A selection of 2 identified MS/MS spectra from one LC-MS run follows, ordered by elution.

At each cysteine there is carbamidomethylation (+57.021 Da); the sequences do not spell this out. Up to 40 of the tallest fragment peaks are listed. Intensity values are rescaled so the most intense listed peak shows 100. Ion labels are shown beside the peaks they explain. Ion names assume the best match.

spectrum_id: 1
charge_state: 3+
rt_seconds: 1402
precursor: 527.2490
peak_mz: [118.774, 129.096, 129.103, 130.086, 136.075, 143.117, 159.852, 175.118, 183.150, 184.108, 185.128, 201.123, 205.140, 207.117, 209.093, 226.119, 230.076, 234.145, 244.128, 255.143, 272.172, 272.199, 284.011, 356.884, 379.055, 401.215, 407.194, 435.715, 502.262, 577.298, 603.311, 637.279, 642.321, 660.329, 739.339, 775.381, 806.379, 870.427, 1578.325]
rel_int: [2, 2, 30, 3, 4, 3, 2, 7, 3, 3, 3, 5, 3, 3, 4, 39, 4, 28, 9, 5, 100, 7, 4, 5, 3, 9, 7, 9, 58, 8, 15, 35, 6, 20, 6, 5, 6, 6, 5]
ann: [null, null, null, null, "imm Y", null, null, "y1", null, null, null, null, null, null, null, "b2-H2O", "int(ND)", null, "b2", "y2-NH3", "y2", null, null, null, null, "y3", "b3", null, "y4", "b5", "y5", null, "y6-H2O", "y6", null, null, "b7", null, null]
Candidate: DKYGINDNGTTEPR, probability 0.99
Share of listed intensity explained: 62%
Bond coverage: 10 of 13
Protein match: DNA-directed RNA polymerase III subunit RPC1 (POLR3A, O14802)
Stretches of unproven order: D1-K2, G4-I5, N6-D7

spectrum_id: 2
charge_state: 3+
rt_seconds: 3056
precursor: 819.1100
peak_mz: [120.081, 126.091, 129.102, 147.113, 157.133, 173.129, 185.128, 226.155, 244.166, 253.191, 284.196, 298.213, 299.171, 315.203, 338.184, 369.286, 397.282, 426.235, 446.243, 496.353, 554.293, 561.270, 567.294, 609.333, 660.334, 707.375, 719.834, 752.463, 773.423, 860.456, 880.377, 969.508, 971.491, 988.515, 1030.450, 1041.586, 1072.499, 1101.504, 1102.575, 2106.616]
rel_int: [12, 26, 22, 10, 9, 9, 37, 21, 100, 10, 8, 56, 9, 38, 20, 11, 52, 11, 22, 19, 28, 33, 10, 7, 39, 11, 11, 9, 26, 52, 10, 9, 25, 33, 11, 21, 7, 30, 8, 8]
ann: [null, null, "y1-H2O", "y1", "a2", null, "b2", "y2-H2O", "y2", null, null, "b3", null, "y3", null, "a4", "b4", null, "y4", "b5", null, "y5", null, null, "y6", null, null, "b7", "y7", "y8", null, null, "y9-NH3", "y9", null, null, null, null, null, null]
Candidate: ALIVVQQGMTPSAK[Carbamyl]QSLVDMAPK, probability 0.99
Share of listed intensity explained: 69%
Bond coverage: 14 of 22
Protein match: DNA-directed RNA polymerases I, II, and III subunit RPABC1 (POLR2E, P19388)
Stretches of unproven order: A1-L2, G8-K14

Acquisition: The analysed material came from Homo sapiens. Proteins were cut into peptides with trypsin. Frag. method: HCD.